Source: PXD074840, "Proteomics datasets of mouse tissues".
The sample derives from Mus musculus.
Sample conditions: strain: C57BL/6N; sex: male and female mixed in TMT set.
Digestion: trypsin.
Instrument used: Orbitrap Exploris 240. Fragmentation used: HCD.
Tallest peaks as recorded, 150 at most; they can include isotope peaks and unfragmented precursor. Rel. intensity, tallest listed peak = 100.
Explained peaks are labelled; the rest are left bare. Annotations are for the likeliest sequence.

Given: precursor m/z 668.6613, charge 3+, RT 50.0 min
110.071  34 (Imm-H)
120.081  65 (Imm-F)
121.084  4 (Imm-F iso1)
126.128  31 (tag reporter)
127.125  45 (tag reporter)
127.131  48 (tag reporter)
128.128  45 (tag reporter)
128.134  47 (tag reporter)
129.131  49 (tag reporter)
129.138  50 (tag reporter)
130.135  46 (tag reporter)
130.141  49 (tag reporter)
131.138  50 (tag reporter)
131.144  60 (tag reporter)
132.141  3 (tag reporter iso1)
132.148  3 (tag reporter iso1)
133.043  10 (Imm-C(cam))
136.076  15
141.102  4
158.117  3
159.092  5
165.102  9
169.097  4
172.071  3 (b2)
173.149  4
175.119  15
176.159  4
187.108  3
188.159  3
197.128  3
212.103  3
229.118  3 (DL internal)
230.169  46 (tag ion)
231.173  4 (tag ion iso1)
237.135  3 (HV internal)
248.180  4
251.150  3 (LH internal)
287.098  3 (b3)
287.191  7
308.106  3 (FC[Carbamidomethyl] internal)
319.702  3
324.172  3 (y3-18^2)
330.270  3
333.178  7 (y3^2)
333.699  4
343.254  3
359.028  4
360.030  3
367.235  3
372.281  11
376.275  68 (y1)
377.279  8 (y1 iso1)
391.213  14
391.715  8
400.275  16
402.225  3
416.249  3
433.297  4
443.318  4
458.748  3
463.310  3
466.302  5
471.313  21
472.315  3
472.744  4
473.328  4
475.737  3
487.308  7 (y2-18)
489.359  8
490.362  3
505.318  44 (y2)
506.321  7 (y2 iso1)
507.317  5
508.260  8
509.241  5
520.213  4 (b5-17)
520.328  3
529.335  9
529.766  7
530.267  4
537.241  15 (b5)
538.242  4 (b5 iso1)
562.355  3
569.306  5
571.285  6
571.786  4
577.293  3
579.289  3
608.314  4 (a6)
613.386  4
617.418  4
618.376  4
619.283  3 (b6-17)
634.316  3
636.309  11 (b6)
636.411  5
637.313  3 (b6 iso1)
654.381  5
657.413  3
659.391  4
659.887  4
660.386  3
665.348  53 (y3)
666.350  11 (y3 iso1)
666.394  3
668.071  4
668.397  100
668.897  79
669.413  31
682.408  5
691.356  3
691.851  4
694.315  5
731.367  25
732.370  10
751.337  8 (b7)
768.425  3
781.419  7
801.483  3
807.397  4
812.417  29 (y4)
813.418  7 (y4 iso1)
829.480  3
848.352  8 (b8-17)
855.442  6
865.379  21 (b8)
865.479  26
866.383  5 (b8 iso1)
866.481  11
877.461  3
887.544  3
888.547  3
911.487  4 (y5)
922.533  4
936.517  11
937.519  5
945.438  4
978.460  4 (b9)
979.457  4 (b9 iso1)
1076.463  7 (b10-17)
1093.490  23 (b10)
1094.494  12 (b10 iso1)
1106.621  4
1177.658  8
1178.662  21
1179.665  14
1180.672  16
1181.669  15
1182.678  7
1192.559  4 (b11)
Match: NGDLHVDNIDVFC[Carbamidomethyl]EK[TMT6plex]
Match probability: 0.99
Alternative assignments: none in contention
PTMs: carbamidomethylation on C13 and a TMT 6/10/11-plex tag on K15 | Elemental formula: C83[13C]4H135N22[15N]O29S | Error: -0.0 ppm | Explained intensity: 58% | Bonds covered: 12 of 14 | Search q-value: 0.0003 | From protein: Probable imidazolonepropionase (Amdhd1, Q9DBA8) | Precursor neutral mass: 2002.962 Da | Order not shown by the fragments: N1-G2, L4-H5